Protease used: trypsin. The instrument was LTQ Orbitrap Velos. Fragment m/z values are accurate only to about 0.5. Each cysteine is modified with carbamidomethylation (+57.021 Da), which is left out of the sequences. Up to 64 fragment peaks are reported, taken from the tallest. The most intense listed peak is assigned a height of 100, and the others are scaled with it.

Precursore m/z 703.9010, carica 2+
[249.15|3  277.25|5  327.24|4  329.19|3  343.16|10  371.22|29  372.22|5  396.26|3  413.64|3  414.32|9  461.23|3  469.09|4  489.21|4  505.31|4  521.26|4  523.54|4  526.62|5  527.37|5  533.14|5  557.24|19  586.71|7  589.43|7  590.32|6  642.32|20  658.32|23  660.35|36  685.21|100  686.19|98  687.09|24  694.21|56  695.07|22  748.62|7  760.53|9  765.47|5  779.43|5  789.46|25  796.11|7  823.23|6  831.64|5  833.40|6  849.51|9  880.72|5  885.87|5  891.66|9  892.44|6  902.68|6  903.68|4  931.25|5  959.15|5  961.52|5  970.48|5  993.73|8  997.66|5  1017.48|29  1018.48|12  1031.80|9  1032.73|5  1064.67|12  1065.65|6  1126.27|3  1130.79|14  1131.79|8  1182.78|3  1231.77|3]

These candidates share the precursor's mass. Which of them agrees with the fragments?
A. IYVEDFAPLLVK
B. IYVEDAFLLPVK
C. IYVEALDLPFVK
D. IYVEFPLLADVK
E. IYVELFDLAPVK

E fits best. Matches among the b and y ions: 5 for A, 7 for B, 6 for C, 6 for D and 14 for E.

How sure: 99%
Peak annotations: y(3) = 343.16; y(4) = 414.32; y(6) = 642.32; y(7) = 789.46; y(8) = 902.68; y(9) = 1031.80; y(10) = 1130.79; b(2) = 277.25; b(4) = 505.31; b(6) = 765.47; b(8) = 993.73; b(9) = 1064.67; y(4)-H2O = 396.26; a(2) = 249.15; y(8)+i = 903.68; y(9)+i = 1032.73; b(9)+i = 1065.65; y(10)+i = 1131.79